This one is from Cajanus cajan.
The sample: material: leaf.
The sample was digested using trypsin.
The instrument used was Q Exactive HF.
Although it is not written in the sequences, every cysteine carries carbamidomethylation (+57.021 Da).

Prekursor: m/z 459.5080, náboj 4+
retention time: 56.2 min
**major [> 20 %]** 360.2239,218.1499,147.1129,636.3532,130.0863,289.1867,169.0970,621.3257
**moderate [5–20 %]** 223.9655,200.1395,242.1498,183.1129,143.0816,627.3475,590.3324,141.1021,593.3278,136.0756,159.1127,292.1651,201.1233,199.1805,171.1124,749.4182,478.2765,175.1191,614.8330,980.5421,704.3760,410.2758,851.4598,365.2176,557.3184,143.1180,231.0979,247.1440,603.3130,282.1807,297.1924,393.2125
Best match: KYTEVKPALTNMVAAAK - 0.99
PTMs: none | Calculated mass: 1834.0023 Da | Bonds covered: 10 of 16 | Order not shown by the fragments: K1-Y2, E4-V5, P7-T10, M12-V13
Fragment assignments: {"130.0863": "y(1)-NH3", "136.0756": "Imm-Y", "141.1021": "int(PA-CO)", "143.0816": "int(AA)", "143.1180": "int(VA-CO)", "147.1129": "y(1)", "169.0970": "int(PA)", "171.1124": "int(VA)", "200.1395": "y(2)-H2O", "201.1233": "y(2)-NH3", "218.1499": "y(2)", "231.0979": "int(TE)", "242.1498": "int(VAA)", "282.1807": "int(PAL)", "289.1867": "y(3)", "292.1651": "b(2)", "297.1924": "int(KPA)", "360.2239": "y(4)", "365.2176": "a(3)", "393.2125": "b(3)", "410.2758": "int(KPAL)", "557.3184": "b(10)-H2O 2+", "590.3324": "y(6)", "593.3278": "a(5)", "603.3130": "b(5)-H2O", "614.8330": "b(11)-NH3 2+", "621.3257": "b(5)", "704.3760": "y(7)", "749.4182": "b(6)"}